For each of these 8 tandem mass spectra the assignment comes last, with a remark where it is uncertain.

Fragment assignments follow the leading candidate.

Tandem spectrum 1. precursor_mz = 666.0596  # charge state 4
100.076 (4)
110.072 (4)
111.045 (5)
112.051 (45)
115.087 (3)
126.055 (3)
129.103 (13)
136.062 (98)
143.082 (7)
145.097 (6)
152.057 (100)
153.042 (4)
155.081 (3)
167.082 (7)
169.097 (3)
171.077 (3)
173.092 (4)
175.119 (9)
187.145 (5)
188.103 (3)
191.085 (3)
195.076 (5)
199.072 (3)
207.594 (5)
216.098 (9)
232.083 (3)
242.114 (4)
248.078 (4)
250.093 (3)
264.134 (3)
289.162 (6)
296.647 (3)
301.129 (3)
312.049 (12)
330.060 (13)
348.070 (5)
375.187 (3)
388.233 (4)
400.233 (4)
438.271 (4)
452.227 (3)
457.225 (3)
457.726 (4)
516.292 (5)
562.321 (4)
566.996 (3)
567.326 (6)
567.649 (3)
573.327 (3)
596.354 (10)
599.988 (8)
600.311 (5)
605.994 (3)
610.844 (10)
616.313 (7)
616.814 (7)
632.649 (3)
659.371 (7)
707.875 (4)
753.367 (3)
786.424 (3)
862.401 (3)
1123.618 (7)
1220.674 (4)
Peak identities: 175.12: y(1), 188.10: a(2), 199.07: b(2)-NH3, 216.10: b(2), 400.23: y(3), 562.32: y(11)²⁺, 596.35: y(5), 610.84: y(12)²⁺, 659.37: y(13)²⁺, 1123.62: y(11), 1220.67: y(12)
Proposed peptides:
1) NTT[Phospho]PGNRSTAPS[Phospho]PPPSAGSKPVPQR	0.60
2) NTT[Phospho]PGNRST[Phospho]APSPPPSAGSKPVPQR	0.10
3) NTTPGNRS[Phospho]TAPS[Phospho]PPPSAGSKPVPQR	0.05
4) NTTPGNRST[Phospho]APS[Phospho]PPPSAGSKPVPQR	0.05
5) anything else	0.20
Measured neutral mass: 2660.209 Da

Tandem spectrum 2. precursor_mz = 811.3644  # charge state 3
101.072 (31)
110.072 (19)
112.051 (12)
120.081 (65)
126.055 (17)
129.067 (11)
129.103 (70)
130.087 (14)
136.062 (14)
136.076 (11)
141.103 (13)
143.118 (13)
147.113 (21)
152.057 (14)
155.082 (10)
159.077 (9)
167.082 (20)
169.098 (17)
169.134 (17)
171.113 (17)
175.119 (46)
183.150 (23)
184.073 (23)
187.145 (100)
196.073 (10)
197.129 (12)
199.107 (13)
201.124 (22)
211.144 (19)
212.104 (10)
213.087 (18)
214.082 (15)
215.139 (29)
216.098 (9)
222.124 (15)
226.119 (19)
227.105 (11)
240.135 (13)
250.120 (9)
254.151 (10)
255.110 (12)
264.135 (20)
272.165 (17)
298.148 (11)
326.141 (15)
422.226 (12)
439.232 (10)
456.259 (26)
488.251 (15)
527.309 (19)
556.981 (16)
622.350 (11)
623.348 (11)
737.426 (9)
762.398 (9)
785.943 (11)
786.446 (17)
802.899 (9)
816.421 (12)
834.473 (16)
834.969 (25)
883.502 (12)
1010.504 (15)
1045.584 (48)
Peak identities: 101.07: Imm-Q, 110.07: Imm-H, 129.10: y(1)-H2O, 130.09: y(1)-NH3, 143.12: a(2), 147.11: y(1), 171.11: b(2), 240.14: b(3)-H3PO4, 422.23: y(4), 802.90: y(15)-NH3²⁺, 816.42: y(8), 1010.50: y(10)
Proposed peptides:
1) IGS[Phospho]SGSQNQQQQVGHGHSLSSTK	0.45
2) IGSSGS[Phospho]QNQQQQVGHGHSLSSTK	0.30
3) IGSS[Phospho]GSQNQQQQVGHGHSLSSTK	0.20
Taxon: Neurospora crassa | Measured neutral mass: 2431.071 Da

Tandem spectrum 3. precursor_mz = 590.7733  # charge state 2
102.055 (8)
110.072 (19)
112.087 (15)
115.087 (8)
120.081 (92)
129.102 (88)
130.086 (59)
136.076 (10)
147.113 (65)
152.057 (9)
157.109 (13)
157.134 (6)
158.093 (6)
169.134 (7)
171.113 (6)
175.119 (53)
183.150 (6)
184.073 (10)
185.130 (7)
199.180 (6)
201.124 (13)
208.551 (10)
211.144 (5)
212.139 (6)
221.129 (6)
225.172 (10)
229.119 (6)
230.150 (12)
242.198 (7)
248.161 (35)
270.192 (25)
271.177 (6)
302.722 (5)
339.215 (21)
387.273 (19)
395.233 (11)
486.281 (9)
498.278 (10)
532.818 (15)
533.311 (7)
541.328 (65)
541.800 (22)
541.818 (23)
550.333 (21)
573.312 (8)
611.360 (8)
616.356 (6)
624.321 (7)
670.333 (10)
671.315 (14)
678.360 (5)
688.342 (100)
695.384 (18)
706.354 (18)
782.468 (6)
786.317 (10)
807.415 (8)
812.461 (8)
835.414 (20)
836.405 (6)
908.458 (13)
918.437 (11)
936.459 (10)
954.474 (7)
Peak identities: 112.09: Imm-R-NH3, 120.08: Imm-F, 129.10: y(1)-H2O, 130.09: y(1)-NH3, 147.11: y(1), 230.15: y(2)-H2O, 242.20: a(2), 248.16: y(2), 270.19: b(2), 339.22: b(3)-H3PO4, 395.23: y(3), 486.28: b(4)-H3PO4, 573.31: b(5)-H3PO4, 688.34: b(6)-H3PO4, 786.32: b(6), 835.41: b(7)-H3PO4, 936.46: b(8)-H3PO4
Proposed peptides:
1) RLS[Phospho]FSDFTK	0.80
2) RLSFS[Phospho]DFTK	0.20
Taxon: Neurospora crassa | Measured neutral mass: 1179.532 Da

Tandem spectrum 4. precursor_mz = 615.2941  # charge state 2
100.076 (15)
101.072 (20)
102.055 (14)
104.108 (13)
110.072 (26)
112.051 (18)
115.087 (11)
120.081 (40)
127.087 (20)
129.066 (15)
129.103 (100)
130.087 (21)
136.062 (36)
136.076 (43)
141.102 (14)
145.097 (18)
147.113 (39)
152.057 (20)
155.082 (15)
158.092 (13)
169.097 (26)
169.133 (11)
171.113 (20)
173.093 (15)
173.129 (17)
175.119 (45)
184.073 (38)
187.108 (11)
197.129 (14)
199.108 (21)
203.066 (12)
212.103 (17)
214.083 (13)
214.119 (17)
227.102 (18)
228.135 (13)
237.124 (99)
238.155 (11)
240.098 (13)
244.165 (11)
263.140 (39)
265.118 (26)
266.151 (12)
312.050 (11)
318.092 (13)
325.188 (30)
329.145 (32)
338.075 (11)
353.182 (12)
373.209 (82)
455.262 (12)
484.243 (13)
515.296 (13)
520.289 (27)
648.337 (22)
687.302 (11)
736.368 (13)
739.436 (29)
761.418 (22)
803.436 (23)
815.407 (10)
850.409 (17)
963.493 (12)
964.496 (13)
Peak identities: 101.07: Imm-Q, 102.06: Imm-E, 120.08: Imm-F, 129.10: y(1)-H2O, 130.09: y(1)-NH3, 147.11: y(1), 338.08: b(3)-H2O, 373.21: y(3), 484.24: y(4)-NH3, 648.34: y(5), 761.42: y(6)
Proposed peptides:
1) S[Phospho]STLIFQPEK	0.50
2) SS[Phospho]TLIFQPEK	0.25
3) SST[Phospho]LIFQPEK	0.15
Taxon: Neurospora crassa | Measured neutral mass: 1228.574 Da

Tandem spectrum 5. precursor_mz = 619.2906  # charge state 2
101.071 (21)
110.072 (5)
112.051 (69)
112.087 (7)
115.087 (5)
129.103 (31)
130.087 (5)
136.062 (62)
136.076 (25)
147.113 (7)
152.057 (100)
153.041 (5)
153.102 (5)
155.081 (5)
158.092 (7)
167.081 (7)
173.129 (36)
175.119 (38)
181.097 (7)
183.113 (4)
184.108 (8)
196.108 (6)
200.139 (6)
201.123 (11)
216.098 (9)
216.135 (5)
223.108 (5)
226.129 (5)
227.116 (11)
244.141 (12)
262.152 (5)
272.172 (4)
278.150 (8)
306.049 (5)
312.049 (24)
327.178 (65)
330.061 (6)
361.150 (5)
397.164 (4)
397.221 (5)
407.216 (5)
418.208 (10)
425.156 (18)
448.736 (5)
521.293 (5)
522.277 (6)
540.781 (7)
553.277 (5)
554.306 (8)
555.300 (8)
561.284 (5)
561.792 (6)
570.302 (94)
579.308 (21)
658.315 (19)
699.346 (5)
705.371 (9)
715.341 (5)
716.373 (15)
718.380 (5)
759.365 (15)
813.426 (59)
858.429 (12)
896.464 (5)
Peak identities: 112.09: Imm-R-NH3, 136.08: Imm-Y, 158.09: y(1)-NH3, 175.12: y(1), 226.13: b(2)-H2O, 227.12: b(2)-NH3, 244.14: b(2), 327.18: b(3)-H3PO4, 397.16: a(3), 407.22: y(7)²⁺, 418.21: y(3)-NH3, 425.16: b(3), 448.74: y(8)-H3PO4²⁺, 570.30: p-H3PO4²⁺, 699.35: y(6)-NH3, 705.37: b(7)-H3PO4, 716.37: y(6), 813.43: y(7), 896.46: y(8)-H3PO4
Proposed peptides:
1) SRT[Phospho]PPPSPYR	0.99
Monoisotopic mass: 1236.5652 Da | Share of listed intensity explained: 39% | Taxon: Neurospora crassa | Measured neutral mass: 1236.567 Da

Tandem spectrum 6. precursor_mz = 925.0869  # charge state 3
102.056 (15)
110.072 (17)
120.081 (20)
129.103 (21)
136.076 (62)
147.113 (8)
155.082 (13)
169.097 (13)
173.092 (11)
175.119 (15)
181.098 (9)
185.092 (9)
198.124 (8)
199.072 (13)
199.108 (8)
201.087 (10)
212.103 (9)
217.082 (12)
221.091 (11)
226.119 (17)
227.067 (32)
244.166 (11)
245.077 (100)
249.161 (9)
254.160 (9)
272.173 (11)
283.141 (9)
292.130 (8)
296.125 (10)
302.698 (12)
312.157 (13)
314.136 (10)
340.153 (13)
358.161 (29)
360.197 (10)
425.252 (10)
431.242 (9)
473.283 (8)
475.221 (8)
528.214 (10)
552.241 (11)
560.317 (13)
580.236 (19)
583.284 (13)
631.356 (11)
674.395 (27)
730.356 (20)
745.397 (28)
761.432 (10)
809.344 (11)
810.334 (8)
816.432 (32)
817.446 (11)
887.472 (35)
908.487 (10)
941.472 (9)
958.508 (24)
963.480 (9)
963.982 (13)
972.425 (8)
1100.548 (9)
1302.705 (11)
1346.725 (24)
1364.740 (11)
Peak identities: 102.06: Imm-E, 120.08: Imm-F, 175.12: y(1), 199.07: b(2)-NH3, 296.13: int(PSE-H2O), 314.14: int(PSE), 360.20: y(3), 473.28: y(4), 560.32: y(5), 583.28: b(7)-H3PO4, 631.36: y(6), 730.36: b(8)-H3PO4, 745.40: y(7), 816.43: y(8), 887.47: y(9), 941.47: y(10)-NH3, 958.51: y(10)
Proposed peptides:
1) TNS[Phospho]GLGAFPSEMTEAELAAANASLNAR	0.60
2) T[Phospho]NSGLGAFPSEMTEAELAAANASLNAR	0.20
3) TNSGLGAFPSEMT[Phospho]EAELAAANASLNAR	0.05
4) anything else	0.15
Taxon: Neurospora crassa | Measured neutral mass: 2772.239 Da

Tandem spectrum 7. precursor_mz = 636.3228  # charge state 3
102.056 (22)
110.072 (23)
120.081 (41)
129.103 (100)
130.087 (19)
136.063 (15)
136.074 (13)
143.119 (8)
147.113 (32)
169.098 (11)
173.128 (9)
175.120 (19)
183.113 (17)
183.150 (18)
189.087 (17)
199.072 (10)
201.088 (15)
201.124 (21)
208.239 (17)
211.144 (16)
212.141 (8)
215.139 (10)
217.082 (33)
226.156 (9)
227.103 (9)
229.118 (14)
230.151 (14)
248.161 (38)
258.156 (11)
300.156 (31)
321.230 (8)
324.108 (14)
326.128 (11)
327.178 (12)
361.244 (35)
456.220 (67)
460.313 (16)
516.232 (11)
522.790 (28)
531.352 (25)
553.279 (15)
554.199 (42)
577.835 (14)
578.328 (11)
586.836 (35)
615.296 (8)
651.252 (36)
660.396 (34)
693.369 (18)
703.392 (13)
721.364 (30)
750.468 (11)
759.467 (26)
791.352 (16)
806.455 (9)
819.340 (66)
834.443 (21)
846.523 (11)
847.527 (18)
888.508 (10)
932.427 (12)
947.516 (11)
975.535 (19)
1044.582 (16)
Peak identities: 102.06: Imm-E, 129.10: y(1)-H2O, 130.09: y(1)-NH3, 147.11: y(1), 169.10: int(PA), 173.13: int(LS-CO), 183.11: int(LS-H2O), 189.09: int(SE-CO), 199.07: int(SE-H2O), 201.09: int(EA), 201.12: int(LS), 215.14: int(LT), 217.08: int(SE), 227.10: int(EP), 229.12: int(EV), 230.15: y(2)-H2O, 248.16: y(2), 258.16: b(2), 300.16: int(VEA), 326.13: b(5)²⁺, 327.18: b(3)-H3PO4, 361.24: y(3), 456.22: b(4)-H3PO4, 460.31: y(4), 531.35: y(5), 553.28: b(5)-H3PO4, 554.20: b(4), 651.25: b(5), 660.40: y(6), 721.36: b(7)-H3PO4, 759.47: y(7), 791.35: a(7), 819.34: b(7), 834.44: b(8)-H3PO4, 888.51: y(8), 932.43: b(8), 975.54: y(9)
Proposed peptides:
1) RTS[Phospho]EPPALSEVEAVLTK	0.95
2) RT[Phospho]SEPPALSEVEAVLTK	0.05
Monoisotopic mass: 1905.9449 Da | Share of listed intensity explained: 69% | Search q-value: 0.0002 | Taxon: Neurospora crassa | Measured neutral mass: 1905.947 Da

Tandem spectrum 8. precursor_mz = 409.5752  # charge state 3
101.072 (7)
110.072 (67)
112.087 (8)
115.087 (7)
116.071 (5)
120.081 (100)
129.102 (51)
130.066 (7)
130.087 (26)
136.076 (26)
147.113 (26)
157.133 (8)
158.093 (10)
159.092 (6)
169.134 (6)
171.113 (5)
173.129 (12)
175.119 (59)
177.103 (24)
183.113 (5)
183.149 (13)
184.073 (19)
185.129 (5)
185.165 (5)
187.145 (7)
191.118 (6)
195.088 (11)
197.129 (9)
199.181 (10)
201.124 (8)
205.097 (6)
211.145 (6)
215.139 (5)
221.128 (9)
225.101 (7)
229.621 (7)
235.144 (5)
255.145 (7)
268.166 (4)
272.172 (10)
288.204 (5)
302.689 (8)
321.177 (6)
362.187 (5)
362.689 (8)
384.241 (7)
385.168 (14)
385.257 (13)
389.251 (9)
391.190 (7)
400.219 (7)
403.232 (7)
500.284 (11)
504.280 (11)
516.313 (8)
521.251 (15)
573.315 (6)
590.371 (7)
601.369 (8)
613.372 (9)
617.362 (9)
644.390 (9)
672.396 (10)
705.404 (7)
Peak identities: 112.09: Imm-R-NH3, 158.09: y(1)-NH3, 175.12: y(1), 268.17: b(3)-H2O, 288.20: y(2), 389.25: y(3), 400.22: b(4), 504.28: y(4), 617.36: y(5)
Proposed peptides:
1) ATLNPLIDTIR	0.90
Monoisotopic mass: 1225.7030 Da | Share of listed intensity explained: 15% | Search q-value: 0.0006 | Taxon: Neurospora crassa | Measured neutral mass: 1225.704 Da

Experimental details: Material from Neurospora crassa was analysed. Cleavage enzyme: trypsin. Instrument for these spectra: Q Exactive.